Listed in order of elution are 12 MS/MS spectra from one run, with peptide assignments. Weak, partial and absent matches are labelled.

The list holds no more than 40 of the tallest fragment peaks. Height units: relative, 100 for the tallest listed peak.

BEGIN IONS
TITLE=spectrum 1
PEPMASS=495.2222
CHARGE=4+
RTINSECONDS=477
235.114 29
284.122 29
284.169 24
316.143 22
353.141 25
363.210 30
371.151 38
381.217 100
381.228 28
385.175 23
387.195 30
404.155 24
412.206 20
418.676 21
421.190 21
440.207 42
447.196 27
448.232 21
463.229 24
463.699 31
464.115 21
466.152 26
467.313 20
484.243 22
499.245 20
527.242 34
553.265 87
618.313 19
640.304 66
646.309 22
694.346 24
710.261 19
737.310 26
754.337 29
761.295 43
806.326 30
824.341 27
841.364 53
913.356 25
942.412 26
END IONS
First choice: FKPGESFGGETSNSGDPHK
Confidence: 0.90
Other candidates: -
Error: -13.5 ppm
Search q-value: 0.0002
Assignments:
284.122,int. PGE
284.169,y2
363.210,y3-18
371.151,int. PGES
381.228,y3
421.190,y8^2
553.265,y5
618.313,a6
640.304,y6
646.309,b6
737.310,y7-17
754.337,y7
824.341,y8-17
841.364,y8
942.412,y9

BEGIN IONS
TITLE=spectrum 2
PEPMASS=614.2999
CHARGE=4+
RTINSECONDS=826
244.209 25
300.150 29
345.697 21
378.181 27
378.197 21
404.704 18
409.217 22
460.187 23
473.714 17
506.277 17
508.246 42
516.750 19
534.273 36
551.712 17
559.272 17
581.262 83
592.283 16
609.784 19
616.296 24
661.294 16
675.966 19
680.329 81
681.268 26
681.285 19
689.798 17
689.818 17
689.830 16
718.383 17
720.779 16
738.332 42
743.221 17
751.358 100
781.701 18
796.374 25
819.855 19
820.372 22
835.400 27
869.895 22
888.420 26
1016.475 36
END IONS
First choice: LKGPNHAVSTAC(+57.02)TTGAHAVGDSFR
Confidence: 0.90
Other candidates: -
Error: -6.7 ppm
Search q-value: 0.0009
Assignments:
409.217,y3
559.272,y11^2
581.262,y5
592.283,b18^3
609.784,y12^2
680.329,y6
681.285,y13-17^2
689.818,y13^2
718.383,b7
738.332,y22^3
751.358,y7
888.420,y8
1016.475,y10

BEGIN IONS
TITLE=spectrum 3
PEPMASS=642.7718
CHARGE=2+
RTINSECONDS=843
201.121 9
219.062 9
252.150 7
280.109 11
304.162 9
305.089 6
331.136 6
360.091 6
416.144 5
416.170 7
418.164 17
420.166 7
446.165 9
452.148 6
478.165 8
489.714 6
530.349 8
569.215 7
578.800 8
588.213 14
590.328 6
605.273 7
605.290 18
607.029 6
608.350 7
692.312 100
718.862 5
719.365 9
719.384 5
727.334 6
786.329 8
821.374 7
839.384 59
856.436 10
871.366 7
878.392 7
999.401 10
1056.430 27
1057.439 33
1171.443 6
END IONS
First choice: LDGC(+57.02)FSTAEER
Confidence: 0.99
Other candidates: -
Error: -12.6 ppm
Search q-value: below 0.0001
Assignments:
201.121,a2
304.162,y2
416.170,y3-17
446.165,b4
605.290,y5
692.312,y6
821.374,y7-18
839.384,y7
999.401,y8
1056.430,y9
1057.439,y9+i
1171.443,y10

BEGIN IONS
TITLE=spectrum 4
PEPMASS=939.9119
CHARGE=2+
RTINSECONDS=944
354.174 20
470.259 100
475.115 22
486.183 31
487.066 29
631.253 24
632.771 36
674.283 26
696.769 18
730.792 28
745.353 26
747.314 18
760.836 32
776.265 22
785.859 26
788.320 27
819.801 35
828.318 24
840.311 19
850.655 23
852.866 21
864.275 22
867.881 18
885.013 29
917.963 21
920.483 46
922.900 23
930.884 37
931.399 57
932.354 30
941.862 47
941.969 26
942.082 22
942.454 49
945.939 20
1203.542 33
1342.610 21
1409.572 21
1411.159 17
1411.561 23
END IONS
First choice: FYNNHAFEEQEPPEK
Confidence: 0.60
Other candidates: another sequence or form 0.40
Assignments:
470.259,y4
696.769,b11-17^2
747.314,b6
931.399,parent-17^2
1203.542,y10
1409.572,b11

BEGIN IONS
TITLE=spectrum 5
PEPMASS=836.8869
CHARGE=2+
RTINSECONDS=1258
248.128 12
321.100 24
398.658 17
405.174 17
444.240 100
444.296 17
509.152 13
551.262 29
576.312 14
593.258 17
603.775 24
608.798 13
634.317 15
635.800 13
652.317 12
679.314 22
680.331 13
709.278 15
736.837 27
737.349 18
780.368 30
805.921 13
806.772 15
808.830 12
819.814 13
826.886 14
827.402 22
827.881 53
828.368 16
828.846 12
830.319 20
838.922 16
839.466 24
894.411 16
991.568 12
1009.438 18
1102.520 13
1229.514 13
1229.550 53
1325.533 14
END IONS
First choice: EAFGSTDDGHLVPAEK
Confidence: 0.60
Other candidates: another sequence or form 0.40
Assignments:
405.174,b4
444.240,y4
593.258,b6
827.881,parent-18^2
828.368,parent-17^2
1229.550,b12

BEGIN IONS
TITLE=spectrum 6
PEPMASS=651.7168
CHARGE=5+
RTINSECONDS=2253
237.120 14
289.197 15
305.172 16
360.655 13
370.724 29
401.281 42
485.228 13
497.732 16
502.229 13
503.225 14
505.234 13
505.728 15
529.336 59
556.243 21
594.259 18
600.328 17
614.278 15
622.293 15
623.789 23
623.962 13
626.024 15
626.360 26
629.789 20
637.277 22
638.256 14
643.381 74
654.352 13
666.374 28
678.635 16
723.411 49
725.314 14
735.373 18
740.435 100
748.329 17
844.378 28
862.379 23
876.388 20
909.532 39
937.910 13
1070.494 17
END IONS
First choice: KFTSTC(+57.02)HFTYPASHDLHLAQGDPNQLLR
Confidence: 0.90
Other candidates: -
Error: -7.7 ppm
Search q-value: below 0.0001
Assignments:
370.724,y6^2
401.281,y3
505.234,b8^2
529.336,y4
594.259,b15^3
626.360,y5-17
637.277,b10^2
643.381,y5
723.411,y6-17
725.314,b6
740.435,y6
844.378,b7-18
862.379,b7

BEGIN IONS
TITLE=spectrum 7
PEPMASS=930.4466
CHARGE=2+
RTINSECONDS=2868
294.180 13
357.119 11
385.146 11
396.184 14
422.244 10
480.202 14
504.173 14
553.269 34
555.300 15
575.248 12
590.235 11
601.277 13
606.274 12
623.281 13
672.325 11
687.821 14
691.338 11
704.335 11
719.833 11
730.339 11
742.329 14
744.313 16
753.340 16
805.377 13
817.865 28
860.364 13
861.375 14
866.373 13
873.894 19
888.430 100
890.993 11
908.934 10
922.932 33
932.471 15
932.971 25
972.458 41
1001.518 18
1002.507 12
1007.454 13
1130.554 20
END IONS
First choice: LLEMNEELPTHMQFK
Confidence: 0.90
Other candidates: -
Error: -9.2 ppm
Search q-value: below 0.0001
Assignments:
294.180,y2
422.244,y3
504.173,int. EMNE
553.269,y4
719.833,b12^2
730.339,b6
742.329,int. PTHMQF
873.894,y14^2
888.430,y7
972.458,b8
1001.518,y8
1130.554,y9

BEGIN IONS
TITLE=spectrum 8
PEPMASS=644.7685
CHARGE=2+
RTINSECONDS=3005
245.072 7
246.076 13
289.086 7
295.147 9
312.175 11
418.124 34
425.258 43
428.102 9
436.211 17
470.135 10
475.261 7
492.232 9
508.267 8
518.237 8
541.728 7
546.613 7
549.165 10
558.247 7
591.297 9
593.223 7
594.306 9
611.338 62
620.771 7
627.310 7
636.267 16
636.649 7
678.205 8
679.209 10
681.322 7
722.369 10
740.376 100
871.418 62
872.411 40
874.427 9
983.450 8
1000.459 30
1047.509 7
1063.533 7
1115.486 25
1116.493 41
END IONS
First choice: (+42.01)-MDEMEWIHR
Confidence: 0.99
Other candidates: -
Error: -11.8 ppm
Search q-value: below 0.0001
Assignments:
289.086,b2
295.147,y2-17
312.175,y2
418.124,b3
425.258,y3
436.211,y6^2
549.165,b4
558.247,y8^2
594.306,y4-17
611.338,y4
678.205,b5
722.369,y5-18
740.376,y5
871.418,y6
1000.459,y7
1115.486,y8

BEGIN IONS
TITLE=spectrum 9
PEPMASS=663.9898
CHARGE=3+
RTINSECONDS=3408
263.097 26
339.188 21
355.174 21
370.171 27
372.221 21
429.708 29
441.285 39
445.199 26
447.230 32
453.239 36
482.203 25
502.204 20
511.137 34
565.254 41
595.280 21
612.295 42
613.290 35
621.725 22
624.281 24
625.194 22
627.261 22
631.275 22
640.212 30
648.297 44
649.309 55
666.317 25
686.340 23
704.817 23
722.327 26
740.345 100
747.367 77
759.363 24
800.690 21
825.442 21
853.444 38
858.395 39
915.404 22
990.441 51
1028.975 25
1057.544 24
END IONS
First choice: QLPNESALFDQVNSNWK
Confidence: 0.90
Other candidates: -
Error: -5.8 ppm
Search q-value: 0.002
Assignments:
429.708,y7-17^2
447.230,y3
453.239,b4
565.254,b5-17
631.275,y5-17
648.297,y5
722.327,b7-18
740.345,b7
747.367,y6
853.444,b8
858.395,y7-17
990.441,y8

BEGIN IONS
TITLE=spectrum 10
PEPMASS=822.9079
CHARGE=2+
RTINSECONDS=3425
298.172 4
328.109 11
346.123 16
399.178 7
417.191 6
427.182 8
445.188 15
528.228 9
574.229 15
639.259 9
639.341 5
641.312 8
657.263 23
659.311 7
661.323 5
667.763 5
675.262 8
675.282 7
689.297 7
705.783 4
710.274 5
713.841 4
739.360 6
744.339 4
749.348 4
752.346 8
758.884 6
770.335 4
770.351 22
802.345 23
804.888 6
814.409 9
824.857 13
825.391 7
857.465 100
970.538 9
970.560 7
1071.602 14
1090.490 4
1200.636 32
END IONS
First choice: ETDVETIPEILETR
Confidence: 0.90
Other candidates: -
Error: -14.7 ppm
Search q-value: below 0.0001
Assignments:
328.109,b3-18
346.123,b3
427.182,b4-18
445.188,b4
574.229,b5
657.263,b6-18
675.282,b6
770.351,b7-18
814.409,parent-17^2
857.465,y7
970.560,y8
1071.602,y9
1200.636,y10

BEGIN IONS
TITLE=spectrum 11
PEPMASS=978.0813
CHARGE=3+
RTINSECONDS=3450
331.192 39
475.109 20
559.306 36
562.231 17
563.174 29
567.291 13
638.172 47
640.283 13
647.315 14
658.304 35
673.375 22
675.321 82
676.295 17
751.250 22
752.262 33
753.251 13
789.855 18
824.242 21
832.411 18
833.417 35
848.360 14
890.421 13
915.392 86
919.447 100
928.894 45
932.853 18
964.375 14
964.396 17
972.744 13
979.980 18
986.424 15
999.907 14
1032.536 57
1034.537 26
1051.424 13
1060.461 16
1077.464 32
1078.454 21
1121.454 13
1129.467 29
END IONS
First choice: ASTSTNIC(+57.02)ELC(+57.02)TC(+57.02)GDETLSC(+57.02)IDLSPK
Confidence: 0.90
Other candidates: -
Error: -13.1 ppm
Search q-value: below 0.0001
Assignments:
331.192,y3
559.306,y5
562.231,b6
567.291,y10^2
658.304,b7-17
675.321,b7
832.411,y7
848.360,y15^2
919.447,y8
964.396,b9
1032.536,y9
1060.461,b10-17
1077.464,b10
1129.467,y19^2

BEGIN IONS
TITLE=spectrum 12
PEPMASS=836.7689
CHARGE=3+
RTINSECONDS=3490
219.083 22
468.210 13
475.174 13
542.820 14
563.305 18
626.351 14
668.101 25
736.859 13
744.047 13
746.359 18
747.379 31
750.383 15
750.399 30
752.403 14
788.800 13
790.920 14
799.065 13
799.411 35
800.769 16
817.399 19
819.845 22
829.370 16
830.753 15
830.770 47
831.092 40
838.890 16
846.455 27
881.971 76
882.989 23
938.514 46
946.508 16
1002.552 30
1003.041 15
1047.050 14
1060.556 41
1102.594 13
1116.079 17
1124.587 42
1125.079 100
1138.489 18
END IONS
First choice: LFEDQLALEHLDRPQLVALC(+57.02)K
Confidence: 0.90
Other candidates: -
Error: -14.2 ppm
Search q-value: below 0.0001
Assignments:
542.820,y9^2
746.359,b6
790.920,b13^2
799.411,b7-18
817.399,b7
830.770,parent-18^3
831.092,parent-17^3
846.455,y14^2
881.971,y15^2
938.514,y16^2
1002.552,y17^2
1116.079,y19-17^2
1124.587,y19^2
1125.079,y19^2+i

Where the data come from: Experimental condition: organism: Macaca fascicularis; material: sperm. Digestion was done with trypsin. For these measurements the instrument was timsTOF Pro.